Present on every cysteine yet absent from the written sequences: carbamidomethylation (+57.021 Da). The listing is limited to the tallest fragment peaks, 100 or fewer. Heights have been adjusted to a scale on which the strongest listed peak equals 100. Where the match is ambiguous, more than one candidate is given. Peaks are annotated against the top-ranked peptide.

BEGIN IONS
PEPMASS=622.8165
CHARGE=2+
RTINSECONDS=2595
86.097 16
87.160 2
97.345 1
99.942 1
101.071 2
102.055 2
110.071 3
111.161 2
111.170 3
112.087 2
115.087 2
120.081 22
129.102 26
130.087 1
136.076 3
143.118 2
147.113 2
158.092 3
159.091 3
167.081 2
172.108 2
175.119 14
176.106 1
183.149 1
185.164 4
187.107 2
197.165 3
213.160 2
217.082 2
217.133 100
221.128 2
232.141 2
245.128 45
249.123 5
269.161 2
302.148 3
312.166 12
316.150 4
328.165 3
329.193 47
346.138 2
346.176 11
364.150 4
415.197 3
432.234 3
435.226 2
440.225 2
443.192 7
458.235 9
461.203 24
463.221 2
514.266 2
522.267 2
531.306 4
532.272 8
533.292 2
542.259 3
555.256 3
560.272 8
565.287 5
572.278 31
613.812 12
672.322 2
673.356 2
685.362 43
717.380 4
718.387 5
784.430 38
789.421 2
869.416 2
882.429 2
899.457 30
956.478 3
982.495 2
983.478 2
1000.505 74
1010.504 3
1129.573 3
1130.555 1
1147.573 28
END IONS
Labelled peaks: 175.119 y1, 232.141 y2, 329.193 y3, 458.235 y4, 572.278 y5, 685.362 y6, 784.430 y7, 899.457 y8, 1000.505 y9, 1147.573 y10, 245.128 b2, 346.176 b3, 461.203 b4, 560.272 b5, 673.356 b6, 158.092 y1-NH3, 312.166 y3-NH3, 440.225 y4-H2O, 555.256 y5-NH3, 882.429 y8-NH3, 982.495 y9-H2O, 983.478 y9-NH3, 1129.573 y10-H2O, 1130.555 y10-NH3, 565.287 y10-H2O^2+, 328.165 b3-H2O, 443.192 b4-H2O, 542.259 b5-H2O, 217.133 a2, 532.272 a5, 613.812 parent-H2O^2+, 185.164 int VI-CO, 213.160 int VI, 217.082 int TD, 221.128 int FT-CO, 249.123 int FT, 316.150 int TDV, 346.138 int FTD-H2O, 364.150 int FTD, 463.221 int FTDV, 86.097 L/I immonium, 102.055 E immonium, 112.087 R-NH3 immonium, 120.081 F immonium
Best match: PFTDVINEPGR [0.99]
Modified residues: none; Molecular formula: C55H85N15O18; Precursor error: -1.0 ppm; Intensity explained: 86%; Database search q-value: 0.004; Taxon: Moorella thermoacetica; Precursor neutral mass: 1243.618 Da; Specificity: one end was not made by the enzyme; Stretches of unproven order: none

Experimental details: Organism of origin: Moorella thermoacetica ATCC 39073. Experimental condition: strain: ATCC 39073; material: spores; treatment: sporulation at 55 °C; medium: meat liver agar; extract: total spore protein extract. Protease used: trypsin. The peptide ions were fragmented by HCD; the mass spectrometer was Exactive Plus.